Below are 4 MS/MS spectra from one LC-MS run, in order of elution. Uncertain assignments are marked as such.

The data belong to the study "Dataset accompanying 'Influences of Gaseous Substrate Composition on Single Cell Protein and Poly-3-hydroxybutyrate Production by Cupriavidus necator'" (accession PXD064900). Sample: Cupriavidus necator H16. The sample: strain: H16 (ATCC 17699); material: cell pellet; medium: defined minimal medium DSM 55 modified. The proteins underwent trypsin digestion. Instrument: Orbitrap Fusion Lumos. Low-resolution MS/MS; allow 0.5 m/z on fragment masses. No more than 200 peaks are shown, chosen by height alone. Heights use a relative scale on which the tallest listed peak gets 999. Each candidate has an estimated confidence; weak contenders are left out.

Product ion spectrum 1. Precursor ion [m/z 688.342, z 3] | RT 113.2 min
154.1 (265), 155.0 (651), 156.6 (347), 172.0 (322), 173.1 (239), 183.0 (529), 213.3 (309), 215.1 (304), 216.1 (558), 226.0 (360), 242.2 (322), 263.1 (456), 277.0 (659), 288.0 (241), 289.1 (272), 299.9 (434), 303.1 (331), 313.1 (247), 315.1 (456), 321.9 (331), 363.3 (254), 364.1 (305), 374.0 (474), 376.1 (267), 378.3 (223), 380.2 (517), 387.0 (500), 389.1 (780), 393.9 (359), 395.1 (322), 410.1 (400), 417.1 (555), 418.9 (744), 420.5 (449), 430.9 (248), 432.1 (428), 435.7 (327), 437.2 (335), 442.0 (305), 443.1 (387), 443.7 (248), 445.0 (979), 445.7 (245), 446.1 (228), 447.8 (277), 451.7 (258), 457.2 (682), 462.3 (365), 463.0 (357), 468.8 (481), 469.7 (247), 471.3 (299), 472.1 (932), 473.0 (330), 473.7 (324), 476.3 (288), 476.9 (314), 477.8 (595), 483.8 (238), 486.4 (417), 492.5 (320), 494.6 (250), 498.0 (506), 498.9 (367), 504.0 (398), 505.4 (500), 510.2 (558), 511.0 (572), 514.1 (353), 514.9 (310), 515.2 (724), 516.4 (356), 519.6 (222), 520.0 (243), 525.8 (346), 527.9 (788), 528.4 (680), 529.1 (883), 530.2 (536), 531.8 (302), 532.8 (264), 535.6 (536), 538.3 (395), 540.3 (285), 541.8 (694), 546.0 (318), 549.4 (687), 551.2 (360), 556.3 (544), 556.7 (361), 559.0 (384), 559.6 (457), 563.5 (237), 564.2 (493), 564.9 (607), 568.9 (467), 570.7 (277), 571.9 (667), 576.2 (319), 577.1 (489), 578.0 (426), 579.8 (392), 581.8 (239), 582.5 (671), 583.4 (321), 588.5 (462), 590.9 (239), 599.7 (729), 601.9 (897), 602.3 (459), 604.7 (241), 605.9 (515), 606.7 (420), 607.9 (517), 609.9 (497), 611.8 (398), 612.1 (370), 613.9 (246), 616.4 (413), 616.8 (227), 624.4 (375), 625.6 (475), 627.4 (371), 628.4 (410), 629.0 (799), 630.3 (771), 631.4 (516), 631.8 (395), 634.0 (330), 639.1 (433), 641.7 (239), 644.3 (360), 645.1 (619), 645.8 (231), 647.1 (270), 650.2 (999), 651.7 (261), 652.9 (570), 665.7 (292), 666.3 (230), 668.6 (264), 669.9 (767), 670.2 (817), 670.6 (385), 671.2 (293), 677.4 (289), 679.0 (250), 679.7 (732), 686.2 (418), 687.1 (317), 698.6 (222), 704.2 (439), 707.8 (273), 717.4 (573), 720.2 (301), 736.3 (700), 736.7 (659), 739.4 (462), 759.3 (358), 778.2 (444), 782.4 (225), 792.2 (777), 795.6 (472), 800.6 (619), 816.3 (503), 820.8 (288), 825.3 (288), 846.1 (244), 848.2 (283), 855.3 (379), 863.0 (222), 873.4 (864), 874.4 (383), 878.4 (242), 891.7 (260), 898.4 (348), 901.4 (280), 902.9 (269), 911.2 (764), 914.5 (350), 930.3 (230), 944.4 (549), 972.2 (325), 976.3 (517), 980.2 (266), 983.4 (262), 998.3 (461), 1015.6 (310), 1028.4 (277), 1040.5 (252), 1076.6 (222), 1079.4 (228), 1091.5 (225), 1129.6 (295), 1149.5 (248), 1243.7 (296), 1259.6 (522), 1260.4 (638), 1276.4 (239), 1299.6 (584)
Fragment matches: 303.1 = y2+, 602.3 = y5+, 873.4 = y8+, 1015.6 = y10+, 1259.6 = y12+, 315.1 = b3+, 652.9 = b12++, 795.6 = b15++, 901.4 = b8-NH3+, 944.4 = y9+ or b18++
Top hit: QADFEIVDEAADGVEGIKR as its M+1 isotope (fairly high, 95%)

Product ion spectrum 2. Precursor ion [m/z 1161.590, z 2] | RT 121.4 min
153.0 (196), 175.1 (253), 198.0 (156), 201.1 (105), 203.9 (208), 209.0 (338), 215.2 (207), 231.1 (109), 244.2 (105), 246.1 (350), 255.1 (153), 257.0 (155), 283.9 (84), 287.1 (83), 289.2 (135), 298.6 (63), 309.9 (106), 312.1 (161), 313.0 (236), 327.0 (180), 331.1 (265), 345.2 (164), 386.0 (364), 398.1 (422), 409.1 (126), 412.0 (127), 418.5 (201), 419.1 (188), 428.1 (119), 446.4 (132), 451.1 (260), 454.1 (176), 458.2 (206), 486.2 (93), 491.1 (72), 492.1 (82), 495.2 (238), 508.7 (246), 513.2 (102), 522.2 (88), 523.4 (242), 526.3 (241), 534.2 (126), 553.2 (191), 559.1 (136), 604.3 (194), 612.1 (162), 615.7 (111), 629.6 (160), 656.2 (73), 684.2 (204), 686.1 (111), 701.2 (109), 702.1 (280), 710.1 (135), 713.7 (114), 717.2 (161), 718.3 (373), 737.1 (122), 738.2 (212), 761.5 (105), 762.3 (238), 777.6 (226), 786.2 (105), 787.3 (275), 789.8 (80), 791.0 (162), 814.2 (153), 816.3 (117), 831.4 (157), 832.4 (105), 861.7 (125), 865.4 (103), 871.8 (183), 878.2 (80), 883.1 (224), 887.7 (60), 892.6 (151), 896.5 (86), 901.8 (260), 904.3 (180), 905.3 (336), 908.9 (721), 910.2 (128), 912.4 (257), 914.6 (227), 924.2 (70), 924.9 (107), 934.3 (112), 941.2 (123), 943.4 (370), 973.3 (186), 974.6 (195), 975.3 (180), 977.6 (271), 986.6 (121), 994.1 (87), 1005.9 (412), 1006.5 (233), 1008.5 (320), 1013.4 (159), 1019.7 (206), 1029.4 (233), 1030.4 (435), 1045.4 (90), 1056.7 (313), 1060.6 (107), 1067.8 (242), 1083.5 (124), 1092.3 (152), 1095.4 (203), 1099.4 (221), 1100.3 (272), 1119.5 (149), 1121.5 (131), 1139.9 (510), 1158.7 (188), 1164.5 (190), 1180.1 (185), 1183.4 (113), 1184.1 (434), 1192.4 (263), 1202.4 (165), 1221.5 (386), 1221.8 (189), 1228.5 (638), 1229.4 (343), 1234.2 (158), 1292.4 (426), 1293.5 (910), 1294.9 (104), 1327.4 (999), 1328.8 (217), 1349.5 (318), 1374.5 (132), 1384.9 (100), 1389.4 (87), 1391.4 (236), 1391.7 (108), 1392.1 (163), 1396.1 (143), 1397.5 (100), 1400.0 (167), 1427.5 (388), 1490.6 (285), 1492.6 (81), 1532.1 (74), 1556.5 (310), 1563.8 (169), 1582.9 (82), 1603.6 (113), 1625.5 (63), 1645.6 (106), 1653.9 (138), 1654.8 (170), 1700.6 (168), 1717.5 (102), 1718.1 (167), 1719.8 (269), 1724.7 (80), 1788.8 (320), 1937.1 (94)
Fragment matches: 175.1 = y1+, 289.2 = y2+, 1221.5 = y10+, 1292.4 = y11+, 1490.6 = y13+, 1603.6 = y14+, 1788.8 = y16+, 386.0 = b4+, 604.3 = b6+, 718.3 = b7+, 831.4 = b8+, 1029.4 = b10+, 419.1 = y3-NH3+, 1374.5 = y12-NH3+, 701.2 = b7-NH3+, 814.2 = b8-NH3+, 912.4 = b9-H2O+, 1083.5 = b11-NH3+, 257.0 = a3+, 832.4 = b8+ isotope
Top hit: GNITFANLVVATTQNNQVM[Oxidation]NR as its M+1 isotope (high, 99%)

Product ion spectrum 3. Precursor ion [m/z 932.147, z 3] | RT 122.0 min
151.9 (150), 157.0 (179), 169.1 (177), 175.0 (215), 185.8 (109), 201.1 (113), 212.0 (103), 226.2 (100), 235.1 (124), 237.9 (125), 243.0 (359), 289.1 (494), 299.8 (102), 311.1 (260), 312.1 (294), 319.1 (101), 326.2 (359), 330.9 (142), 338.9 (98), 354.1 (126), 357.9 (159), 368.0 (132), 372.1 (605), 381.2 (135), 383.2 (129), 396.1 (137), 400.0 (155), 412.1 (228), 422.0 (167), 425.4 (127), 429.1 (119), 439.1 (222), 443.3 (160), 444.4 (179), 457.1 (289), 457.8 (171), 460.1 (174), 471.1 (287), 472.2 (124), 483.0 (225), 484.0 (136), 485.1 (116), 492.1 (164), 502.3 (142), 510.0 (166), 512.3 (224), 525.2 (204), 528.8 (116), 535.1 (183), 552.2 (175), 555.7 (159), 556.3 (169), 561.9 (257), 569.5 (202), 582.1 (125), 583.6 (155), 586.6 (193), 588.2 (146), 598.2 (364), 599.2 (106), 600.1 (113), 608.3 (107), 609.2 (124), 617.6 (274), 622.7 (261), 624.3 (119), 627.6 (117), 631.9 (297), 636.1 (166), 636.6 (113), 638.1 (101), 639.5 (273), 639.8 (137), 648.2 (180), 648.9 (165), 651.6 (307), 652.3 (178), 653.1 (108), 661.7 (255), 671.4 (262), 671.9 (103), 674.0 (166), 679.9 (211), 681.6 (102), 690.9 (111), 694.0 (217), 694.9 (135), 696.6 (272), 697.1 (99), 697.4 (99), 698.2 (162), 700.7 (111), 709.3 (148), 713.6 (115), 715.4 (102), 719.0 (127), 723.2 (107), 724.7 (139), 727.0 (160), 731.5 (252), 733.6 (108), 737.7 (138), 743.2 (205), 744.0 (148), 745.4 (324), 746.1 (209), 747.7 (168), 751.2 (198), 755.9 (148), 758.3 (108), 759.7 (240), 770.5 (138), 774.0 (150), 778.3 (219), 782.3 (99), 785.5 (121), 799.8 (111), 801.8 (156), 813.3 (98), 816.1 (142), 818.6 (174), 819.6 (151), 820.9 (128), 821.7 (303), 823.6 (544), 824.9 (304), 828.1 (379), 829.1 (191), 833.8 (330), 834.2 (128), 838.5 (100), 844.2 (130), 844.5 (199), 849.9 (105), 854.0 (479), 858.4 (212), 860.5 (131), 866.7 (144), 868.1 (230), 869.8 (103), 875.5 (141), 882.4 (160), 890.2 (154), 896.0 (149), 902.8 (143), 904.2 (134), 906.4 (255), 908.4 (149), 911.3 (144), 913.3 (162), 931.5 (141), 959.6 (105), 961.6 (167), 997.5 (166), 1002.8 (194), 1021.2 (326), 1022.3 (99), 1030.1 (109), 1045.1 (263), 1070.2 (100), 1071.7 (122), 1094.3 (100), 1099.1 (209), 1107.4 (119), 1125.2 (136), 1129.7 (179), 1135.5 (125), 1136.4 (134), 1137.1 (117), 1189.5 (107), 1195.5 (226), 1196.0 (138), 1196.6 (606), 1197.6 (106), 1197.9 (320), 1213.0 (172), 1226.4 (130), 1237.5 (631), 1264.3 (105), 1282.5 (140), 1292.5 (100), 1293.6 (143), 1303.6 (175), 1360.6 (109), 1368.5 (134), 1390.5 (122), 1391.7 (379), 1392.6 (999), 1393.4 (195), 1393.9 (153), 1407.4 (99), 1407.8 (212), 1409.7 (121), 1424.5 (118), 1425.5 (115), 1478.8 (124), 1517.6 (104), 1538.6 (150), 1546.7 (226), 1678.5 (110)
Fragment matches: 502.3 = y5+, 745.4 = y8+, 858.4 = y9+, 1021.2 = y10+, 1136.4 = y11+, 1237.5 = y12+, 1478.8 = y15+, 457.1 = b5+, 694.0 = b16++, 1022.3 = y10+ isotope
Top hit: QGATVIGTATSEAGAAGITDYLGADGLKGK as its M+1 isotope (low, 60%)

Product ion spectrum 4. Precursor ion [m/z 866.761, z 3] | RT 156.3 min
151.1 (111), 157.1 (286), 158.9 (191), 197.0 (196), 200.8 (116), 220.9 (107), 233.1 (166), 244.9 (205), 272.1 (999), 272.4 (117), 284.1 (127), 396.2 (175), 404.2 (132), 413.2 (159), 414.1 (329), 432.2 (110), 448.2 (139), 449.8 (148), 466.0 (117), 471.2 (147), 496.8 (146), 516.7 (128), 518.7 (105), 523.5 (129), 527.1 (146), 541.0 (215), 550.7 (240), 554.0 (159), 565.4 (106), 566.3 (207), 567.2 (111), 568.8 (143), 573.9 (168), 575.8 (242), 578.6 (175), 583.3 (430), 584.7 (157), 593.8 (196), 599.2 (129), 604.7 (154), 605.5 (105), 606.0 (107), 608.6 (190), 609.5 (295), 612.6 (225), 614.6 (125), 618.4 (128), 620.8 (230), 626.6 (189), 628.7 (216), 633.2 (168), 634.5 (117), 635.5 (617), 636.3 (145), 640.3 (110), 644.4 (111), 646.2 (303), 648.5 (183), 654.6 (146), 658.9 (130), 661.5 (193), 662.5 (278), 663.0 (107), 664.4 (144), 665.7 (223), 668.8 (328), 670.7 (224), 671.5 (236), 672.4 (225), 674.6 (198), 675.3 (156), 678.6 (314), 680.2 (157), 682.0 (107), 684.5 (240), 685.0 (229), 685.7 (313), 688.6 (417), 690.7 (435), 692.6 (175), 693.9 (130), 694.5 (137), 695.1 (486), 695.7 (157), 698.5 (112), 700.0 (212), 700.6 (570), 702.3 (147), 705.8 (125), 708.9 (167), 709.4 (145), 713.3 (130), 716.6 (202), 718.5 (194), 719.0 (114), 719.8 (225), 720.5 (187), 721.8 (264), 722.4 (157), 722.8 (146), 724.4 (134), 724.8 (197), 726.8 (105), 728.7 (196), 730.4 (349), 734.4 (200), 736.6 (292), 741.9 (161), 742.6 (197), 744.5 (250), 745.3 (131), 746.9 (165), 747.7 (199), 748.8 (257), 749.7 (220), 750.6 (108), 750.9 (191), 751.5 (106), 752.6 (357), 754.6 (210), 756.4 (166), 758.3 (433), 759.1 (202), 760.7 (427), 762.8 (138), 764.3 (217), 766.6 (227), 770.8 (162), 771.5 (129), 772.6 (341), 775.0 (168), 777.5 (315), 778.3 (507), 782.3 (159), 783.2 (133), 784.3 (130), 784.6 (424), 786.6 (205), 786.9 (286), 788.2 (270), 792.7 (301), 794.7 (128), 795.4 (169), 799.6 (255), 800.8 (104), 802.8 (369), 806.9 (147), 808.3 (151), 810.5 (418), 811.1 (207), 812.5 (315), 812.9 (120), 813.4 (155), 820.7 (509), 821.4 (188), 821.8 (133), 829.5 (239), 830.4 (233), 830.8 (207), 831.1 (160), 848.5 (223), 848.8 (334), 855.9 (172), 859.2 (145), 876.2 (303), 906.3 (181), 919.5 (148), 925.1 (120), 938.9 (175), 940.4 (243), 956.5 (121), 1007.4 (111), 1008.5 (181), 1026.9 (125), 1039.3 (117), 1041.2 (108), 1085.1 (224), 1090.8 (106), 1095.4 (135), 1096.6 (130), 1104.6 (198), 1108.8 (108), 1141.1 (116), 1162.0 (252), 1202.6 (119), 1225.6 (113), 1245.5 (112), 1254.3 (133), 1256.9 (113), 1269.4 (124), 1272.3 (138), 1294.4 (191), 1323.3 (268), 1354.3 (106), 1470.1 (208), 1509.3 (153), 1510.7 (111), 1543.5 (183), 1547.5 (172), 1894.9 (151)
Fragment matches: 272.1 = y2+, 583.3 = y5+, 730.4 = y6+, 772.6 = y13++, 1026.9 = y19++, 432.2 = b4+, 756.4 = b8+, 762.8 = b15++, 820.7 = b16++, 414.1 = b4-H2O+ or b9++, 829.5 = y7+ or y14++, 940.4 = b10+ or y8-H2O+, 158.9 = imm W
Top hit: STDQLPGGAILNGNWDEVFPVDPR as its M+1 isotope (low, 60%)